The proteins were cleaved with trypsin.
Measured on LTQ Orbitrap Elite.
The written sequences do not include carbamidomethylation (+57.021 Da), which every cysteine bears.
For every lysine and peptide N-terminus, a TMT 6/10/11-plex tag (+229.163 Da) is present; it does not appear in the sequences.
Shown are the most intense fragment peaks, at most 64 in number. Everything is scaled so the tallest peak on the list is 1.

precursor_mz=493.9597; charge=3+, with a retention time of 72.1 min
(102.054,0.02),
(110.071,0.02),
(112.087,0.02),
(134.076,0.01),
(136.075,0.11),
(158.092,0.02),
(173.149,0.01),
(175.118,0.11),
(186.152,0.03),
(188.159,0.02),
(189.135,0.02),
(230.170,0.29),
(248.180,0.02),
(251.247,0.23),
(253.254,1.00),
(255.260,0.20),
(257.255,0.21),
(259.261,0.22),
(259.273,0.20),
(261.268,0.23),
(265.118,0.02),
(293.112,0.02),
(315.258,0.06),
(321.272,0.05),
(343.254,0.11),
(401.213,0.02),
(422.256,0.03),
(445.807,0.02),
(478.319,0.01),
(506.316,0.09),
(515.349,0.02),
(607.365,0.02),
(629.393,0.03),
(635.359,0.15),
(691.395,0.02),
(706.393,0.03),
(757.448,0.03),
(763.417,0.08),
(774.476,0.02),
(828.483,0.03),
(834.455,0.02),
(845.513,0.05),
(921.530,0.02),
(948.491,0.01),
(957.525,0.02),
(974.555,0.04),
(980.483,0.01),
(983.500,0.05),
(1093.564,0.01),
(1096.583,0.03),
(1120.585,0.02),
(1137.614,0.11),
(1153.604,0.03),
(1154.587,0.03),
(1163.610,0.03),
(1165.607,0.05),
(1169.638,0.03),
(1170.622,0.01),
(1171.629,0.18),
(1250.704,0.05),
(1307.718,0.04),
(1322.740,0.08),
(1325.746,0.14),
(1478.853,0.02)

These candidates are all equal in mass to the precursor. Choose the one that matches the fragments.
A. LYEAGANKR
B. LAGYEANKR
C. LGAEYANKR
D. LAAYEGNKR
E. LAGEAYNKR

A, LYEAGANKR. For the b and y ions, the match counts are 12 for A, 6 for B, 6 for C, 5 for D and 5 for E.

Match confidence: 0.99
Assignments:
* 102.054 = Imm-E
* 112.087 = Imm-R-NH3
* 136.075 = Imm-Y
* 158.092 = y1-NH3
* 175.118 = y1
* 230.170 = intact tag
* 315.258 = a1
* 343.254 = b1
* 478.319 = a2
* 506.316 = b2
* 515.349 = y2-NH3
* 607.365 = a3
* 629.393 = y3-NH3
* 635.359 = b3
* 706.393 = b4
* 757.448 = y5-NH3
* 763.417 = b5
* 774.476 = y5
* 828.483 = y6-NH3
* 834.455 = b6
* 845.513 = y6
* 948.491 = b7
* 957.525 = y7-NH3
* 974.555 = y7
* 1120.585 = y8-NH3
* 1137.614 = y8